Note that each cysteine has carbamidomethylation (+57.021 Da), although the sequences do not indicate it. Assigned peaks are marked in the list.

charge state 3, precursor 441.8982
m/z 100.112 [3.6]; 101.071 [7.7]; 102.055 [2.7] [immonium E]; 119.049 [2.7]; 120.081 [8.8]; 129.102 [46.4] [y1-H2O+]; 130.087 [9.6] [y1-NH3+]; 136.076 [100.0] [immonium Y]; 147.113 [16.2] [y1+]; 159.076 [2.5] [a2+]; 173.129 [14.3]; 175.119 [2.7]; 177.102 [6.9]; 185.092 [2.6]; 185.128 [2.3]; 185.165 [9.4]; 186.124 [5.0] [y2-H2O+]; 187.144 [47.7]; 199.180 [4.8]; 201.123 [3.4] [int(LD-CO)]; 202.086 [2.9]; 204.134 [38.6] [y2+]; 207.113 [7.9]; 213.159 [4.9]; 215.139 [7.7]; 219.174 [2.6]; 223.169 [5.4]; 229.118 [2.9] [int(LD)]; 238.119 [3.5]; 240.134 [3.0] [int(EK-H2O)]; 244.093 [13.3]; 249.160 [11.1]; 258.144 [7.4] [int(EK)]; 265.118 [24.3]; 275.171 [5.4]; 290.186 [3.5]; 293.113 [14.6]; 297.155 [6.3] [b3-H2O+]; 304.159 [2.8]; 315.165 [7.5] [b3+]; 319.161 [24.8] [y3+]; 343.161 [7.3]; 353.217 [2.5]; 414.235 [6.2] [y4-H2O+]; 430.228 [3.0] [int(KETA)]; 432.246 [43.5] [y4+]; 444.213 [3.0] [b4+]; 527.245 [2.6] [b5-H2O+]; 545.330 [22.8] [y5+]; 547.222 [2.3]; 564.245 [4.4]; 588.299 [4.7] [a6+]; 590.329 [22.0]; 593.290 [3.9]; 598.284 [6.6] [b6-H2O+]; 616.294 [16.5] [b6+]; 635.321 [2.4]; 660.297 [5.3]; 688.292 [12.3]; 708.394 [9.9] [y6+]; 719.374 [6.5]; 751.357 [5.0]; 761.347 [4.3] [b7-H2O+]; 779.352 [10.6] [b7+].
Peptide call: GEKETAYILDGK - secure
Mass error: +0.7 ppm
Bonds covered: 8 of 11
Neutral mass: 1322.673 Da
Residues whose order the peaks leave open: G1-K3, T5-A6

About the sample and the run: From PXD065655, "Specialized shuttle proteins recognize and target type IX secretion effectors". The sample was taken from Flavobacterium johnsoniae. Experimental condition: strain: CJ1827 (streptomycin-resistant derivative of ATCC 17061); material: cell lysate; medium: Casitone Yeast Extract (CYE); extract: anti-GFP co-immunoprecipitation after DSSO cross-linking. Digestion of the proteins employed trypsin. Acquisition was done on Q Exactive Plus. Processing: isotope clusters collapsed and converted to charge 1; other peaks left as measured.